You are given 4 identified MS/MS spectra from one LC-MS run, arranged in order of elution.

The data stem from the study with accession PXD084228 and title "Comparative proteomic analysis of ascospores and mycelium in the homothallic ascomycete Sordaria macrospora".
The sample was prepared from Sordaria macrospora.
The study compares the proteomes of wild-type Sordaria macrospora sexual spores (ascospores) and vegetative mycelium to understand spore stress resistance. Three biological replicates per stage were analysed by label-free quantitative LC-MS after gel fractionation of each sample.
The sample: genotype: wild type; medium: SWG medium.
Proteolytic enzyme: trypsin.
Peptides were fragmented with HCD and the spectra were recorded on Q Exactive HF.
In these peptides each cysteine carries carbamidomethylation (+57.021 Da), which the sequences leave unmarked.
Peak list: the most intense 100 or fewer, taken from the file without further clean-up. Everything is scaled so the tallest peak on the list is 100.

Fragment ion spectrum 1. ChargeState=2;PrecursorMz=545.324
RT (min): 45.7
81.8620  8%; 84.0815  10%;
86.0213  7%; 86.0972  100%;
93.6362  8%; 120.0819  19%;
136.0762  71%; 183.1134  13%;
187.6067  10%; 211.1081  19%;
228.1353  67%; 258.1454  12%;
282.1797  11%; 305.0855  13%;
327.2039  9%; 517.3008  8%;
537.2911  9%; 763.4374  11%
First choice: LNVFVLEQK 0.90
PTMs: none
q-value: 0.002
Stretches of unproven order: L1-N2, F4-V5, L6-K9
Peak labels:
517.30	y(4)
763.44	y(6)
228.14	b(2)
327.20	b(3)
258.15	y(2)-17
211.11	b(2)-17
84.08	immonium K-17
86.10	immonium L/I
120.08	immonium F

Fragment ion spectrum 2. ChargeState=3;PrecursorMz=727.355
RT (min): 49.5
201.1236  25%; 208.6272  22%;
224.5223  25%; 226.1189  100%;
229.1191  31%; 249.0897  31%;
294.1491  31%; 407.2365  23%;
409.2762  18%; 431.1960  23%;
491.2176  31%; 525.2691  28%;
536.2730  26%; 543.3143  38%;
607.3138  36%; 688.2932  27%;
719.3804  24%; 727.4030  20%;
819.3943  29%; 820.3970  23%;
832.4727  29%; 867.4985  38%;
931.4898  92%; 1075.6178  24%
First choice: TM[Oxidation]LEQSLVESDPQVAEIM[Oxidation]K 0.90
PTMs: oxidation on M2 and oxidation on M18
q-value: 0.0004
Stretches of unproven order: T1-M2, L3-E4, Q5-L7, V8-D11, P12-V14, M18-K19
Peak labels:
294.15	y(2)
407.24	y(3)
536.27	y(4)
607.31	y(5)
931.49	y(8)
249.09	b(2)
491.22	b(4)
819.39	b(7)
543.31	y(5)-64
867.50	y(8)-64
688.29	b(6)-18
201.12	internal SL
226.12	internal PQ
229.12	internal VE
525.27	internal PQVAE
820.40	b(7) isotope

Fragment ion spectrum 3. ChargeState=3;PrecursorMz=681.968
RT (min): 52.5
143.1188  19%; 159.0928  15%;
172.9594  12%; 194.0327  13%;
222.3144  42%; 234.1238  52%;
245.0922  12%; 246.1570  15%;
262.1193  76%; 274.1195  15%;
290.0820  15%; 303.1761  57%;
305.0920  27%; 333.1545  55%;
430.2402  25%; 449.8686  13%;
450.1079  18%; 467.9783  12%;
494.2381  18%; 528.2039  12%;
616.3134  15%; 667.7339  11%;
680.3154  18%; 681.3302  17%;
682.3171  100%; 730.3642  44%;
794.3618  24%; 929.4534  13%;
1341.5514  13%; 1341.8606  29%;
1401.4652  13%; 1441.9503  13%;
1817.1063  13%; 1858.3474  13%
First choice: NFAVGICECAQNWTM[Oxidation]AR 0.90
PTMs: oxidation on M15
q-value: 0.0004
Stretches of unproven order: N1-F2, V4-Q11, T14-M15, A16-R17
Peak labels:
246.16	y(2)
494.24	y(4)
680.32	y(5)
794.36	y(6)
262.12	b(2)
333.15	b(3)
430.24	y(4)-64
730.36	y(6)-64
929.45	y(8)-64
245.09	b(2)-17
234.12	a(2)
450.11	internal CEC
159.09	immonium W

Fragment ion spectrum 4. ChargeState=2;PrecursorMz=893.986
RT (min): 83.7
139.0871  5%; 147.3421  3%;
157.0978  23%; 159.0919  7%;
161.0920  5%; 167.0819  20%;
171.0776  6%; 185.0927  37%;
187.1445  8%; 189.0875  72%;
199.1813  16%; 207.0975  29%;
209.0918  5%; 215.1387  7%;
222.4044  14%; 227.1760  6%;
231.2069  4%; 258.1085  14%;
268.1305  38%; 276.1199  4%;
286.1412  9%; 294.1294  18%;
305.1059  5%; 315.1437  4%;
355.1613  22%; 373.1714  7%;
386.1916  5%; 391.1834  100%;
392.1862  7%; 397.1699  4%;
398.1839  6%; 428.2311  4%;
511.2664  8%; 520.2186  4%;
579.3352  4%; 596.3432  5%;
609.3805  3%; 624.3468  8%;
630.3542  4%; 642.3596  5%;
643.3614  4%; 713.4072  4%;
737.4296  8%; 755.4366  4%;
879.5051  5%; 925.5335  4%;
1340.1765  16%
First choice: LIGWATIAAGVTLEPSTS 0.90
PTMs: none
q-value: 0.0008
Stretches of unproven order: G3-T6, A8-L13, T17-S18
Peak labels:
207.10	y(2)
294.13	y(3)
391.18	y(4)
520.22	y(5)
227.18	b(2)
642.36	b(6)
755.44	b(7)
189.09	y(2)-18
276.12	y(3)-18
373.17	y(4)-18
624.35	b(6)-18
737.43	b(7)-18
879.51	b(9)-18
199.18	a(2)
157.10	internal GV
167.08	internal PS-18
185.09	internal PS
187.14	internal TI-28
215.14	internal TI
268.13	internal PST-18
286.14	internal PST
315.14	internal GWA
428.23	internal IGWA
159.09	immonium W
392.19	y(4) isotope
643.36	b(6) isotope